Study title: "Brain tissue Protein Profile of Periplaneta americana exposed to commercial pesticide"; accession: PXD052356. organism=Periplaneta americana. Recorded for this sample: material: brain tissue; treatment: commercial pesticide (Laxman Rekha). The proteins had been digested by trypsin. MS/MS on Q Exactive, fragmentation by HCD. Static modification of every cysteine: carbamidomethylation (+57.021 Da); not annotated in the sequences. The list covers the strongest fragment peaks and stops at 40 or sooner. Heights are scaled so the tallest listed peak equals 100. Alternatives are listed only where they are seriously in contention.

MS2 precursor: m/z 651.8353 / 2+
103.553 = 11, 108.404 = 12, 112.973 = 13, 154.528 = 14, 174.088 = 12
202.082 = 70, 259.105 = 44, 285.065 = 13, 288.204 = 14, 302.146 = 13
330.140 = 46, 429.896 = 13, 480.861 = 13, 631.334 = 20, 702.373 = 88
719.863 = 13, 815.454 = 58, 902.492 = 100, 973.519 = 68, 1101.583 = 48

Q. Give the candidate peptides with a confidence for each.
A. NSGAASIAVDELR
ID confidence: secure, 99%

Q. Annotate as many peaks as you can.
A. {"174.09": "a2", "202.08": "b2", "259.11": "b3", "288.20": "y2", "302.15": "a4", "330.14": "b4", "631.33": "y5", "702.37": "y6", "815.45": "y7", "902.49": "y8", "973.52": "y9", "1101.58": "y11"}

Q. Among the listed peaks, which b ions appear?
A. b2, b3 and b4.

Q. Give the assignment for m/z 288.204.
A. You are looking at y2 at m/z 288.204, which corresponds to the last 2 residues (LR), charge 1+.

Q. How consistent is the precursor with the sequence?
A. The computed m/z is 651.8360; the error is therefore -1.1 ppm.

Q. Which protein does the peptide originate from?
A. Lamin (ANN_09802, A0ABQ8TMN6), residues 162 to 174.